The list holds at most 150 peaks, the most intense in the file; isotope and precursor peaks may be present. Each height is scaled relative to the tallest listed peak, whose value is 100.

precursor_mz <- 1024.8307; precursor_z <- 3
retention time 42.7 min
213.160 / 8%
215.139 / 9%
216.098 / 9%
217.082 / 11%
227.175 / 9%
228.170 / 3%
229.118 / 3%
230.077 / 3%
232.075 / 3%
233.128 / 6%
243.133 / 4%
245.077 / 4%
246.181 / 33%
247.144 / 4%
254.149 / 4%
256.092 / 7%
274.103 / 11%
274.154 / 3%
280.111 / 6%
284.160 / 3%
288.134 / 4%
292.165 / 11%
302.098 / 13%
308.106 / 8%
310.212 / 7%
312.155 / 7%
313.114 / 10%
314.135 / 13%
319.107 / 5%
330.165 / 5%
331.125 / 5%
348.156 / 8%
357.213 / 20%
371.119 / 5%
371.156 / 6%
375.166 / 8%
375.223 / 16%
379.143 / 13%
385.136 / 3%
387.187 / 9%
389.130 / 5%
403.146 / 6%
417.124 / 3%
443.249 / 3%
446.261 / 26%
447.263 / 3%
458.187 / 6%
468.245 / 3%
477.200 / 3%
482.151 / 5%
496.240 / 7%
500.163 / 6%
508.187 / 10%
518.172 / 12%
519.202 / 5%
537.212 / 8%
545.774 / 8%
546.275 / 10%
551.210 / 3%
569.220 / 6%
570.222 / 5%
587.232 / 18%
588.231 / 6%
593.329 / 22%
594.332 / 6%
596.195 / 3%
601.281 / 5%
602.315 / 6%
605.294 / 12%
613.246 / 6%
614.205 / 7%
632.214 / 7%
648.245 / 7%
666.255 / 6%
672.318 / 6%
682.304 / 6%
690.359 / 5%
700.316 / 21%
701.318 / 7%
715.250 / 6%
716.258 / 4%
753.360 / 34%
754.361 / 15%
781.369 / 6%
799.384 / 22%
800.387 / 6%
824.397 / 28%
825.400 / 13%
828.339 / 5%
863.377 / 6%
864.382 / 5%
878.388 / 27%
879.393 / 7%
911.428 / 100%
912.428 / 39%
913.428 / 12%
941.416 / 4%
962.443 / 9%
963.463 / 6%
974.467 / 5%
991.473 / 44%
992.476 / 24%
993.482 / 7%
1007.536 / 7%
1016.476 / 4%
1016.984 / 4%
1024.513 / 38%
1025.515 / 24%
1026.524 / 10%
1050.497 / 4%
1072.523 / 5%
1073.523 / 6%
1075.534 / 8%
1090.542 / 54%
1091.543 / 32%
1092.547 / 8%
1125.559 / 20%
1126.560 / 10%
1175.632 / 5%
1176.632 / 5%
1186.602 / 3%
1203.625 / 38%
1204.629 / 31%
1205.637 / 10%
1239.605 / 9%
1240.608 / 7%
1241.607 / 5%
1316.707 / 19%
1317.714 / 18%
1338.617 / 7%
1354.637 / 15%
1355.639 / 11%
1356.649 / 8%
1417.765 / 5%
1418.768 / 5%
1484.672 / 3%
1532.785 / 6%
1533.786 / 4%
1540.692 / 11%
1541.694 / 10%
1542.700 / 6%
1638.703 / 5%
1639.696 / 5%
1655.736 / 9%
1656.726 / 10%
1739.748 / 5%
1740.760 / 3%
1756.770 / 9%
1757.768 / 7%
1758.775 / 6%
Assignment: KYPTDGSEIVLLTDGEDNTISAC[Carbamidomethyl]FAEVK
P(correct): 0.99
Modified residues: carbamidomethylation on C23; Theoretical neutral mass: 3071.4645 Da; Explained intensity: 77%; Cleavages seen: 19 of 27; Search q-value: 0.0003
Explained peaks: internal IV at 213.160, internal LT at 215.139, internal NT at 216.098, internal TD at 217.082, internal LL at 227.175, y2-H2O at 228.170, internal EV at 229.118, internal DN at 230.077, internal AC[Carbamidomethyl] at 232.075, internal EI at 243.133, internal ED at 245.077, y2 at 246.181, internal TDG-H2O at 256.092, internal TDG at 274.103, b2-H2O at 274.154, internal C[Carbamidomethyl]F-CO at 280.111, b2 at 292.165, internal DGE at 302.098, internal C[Carbamidomethyl]F at 308.106, internal SEI-H2O at 312.155, internal DNT-H2O at 313.114, internal PTD at 314.135, internal SAC[Carbamidomethyl] at 319.107, internal SEI at 330.165, internal DNT at 331.125, internal FAE at 348.156, y3-H2O at 357.213, internal PTDG at 371.156, y3 at 375.223, internal AC[Carbamidomethyl]F at 379.143, internal GSEI at 387.187, internal DGSE at 389.130, internal TDGE at 403.146, internal DGED at 417.124, internal LLTD at 443.249, y4 at 446.261, y4 M+1 at 447.263, internal PTDGS at 458.187, internal YPTD at 477.200, b9²⁺ at 496.240, internal C[Carbamidomethyl]FAE at 508.187, b10²⁺ at 545.774, b10²⁺ M+1 at 546.275, internal PTDGSE at 587.232, internal PTDGSE M+1 at 588.231, y5 at 593.329, y5 M+1 at 594.332, b11²⁺ at 602.315, b5 at 605.294, y6 at 753.360, y6 M+1 at 754.361, y7 at 824.397, y7 M+1 at 825.400, b8 at 878.388, b8 M+1 at 879.393, y8 at 911.428, y8 M+1 at 912.428, y8 M+2 at 913.428, b18²⁺ at 974.467, b9 at 991.473, b9 M+1 at 992.476, b9 M+2 at 993.482, b19-NH3²⁺ at 1016.476, b19-NH3²⁺ M+1 at 1016.984, b10-H2O at 1072.523, b10-NH3 at 1073.523, b10 at 1090.542, b10 M+1 at 1091.543, b10 M+2 at 1092.547, y10 at 1125.559, y10 M+1 at 1126.560, a11 at 1175.632, a11 M+1 at 1176.632, b11-NH3 at 1186.602, b11 at 1203.625, b11 M+1 at 1204.629, b11 M+2 at 1205.637, y11 at 1239.605, y11 M+1 at 1240.608, y11 M+2 at 1241.607, b12 at 1316.707, b12 M+1 at 1317.714, y12 at 1354.637, y12 M+1 at 1355.639, y12 M+2 at 1356.649, b13 at 1417.765, b13 M+1 at 1418.768, b14 at 1532.785, b14 M+1 at 1533.786, y14 at 1540.692, y14 M+1 at 1541.694, y14 M+2 at 1542.700, y15-NH3 at 1638.703, y15-NH3 M+1 at 1639.696, y15 at 1655.736, y15 M+1 at 1656.726, y16-NH3 at 1739.748, y16-NH3 M+1 at 1740.760, y16 at 1756.770, y16 M+1 at 1757.768, y16 M+2 at 1758.775

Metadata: Digestion was done with trypsin. Instrument: Q Exactive, HCD.